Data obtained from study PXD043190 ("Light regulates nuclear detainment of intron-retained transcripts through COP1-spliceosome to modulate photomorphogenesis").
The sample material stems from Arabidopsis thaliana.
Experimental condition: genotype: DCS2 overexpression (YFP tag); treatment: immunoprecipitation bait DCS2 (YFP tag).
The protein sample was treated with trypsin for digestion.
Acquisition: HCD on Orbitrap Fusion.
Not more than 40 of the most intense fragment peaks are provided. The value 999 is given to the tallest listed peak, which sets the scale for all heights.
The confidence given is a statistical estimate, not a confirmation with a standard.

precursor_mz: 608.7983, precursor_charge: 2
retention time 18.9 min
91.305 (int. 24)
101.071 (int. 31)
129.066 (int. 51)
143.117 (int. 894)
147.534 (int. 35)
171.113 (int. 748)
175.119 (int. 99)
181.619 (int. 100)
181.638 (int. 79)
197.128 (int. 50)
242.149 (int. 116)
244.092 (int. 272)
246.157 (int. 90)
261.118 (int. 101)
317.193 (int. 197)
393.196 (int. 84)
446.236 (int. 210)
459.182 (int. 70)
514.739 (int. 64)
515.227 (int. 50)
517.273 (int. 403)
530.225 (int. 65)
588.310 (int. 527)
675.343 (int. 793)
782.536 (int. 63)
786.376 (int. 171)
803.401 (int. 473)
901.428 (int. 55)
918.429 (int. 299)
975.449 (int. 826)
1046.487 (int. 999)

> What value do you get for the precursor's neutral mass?
The neutral mass is 1215.582 Da, from (m/z − 1.00728) × 2.

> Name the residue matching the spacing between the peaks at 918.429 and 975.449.
Observed 57.020, residue mass 57.021, matched to glycine (G).

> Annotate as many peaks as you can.
175.119 = y(1) +R, 246.157 = y(2) +A, 317.193 = y(3) +A, 446.236 = y(4) +E, 517.273 = y(5) +A, 588.310 = y(6) +A, 675.343 = y(7) +S, 803.401 = y(8) +Q, 918.429 = y(9) +D, 975.449 = y(10) +G, 1046.487 = y(11) +A, 171.113 = b(2) +AV, 242.149 = b(3) +A, 786.376 = y(8)-NH3, 393.196 = y(8)-H2O^2, 514.739 = y(11)-H2O^2, 143.117 = a(2), 129.066 = int AG, 244.092 = int DQ, 101.071 = imm Q

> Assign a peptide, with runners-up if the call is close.
  AVAGDQSAAEAAR [firm, 99%]

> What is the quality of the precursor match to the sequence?
Using the theoretical m/z of 608.7995, one obtains an error of -1.9 ppm.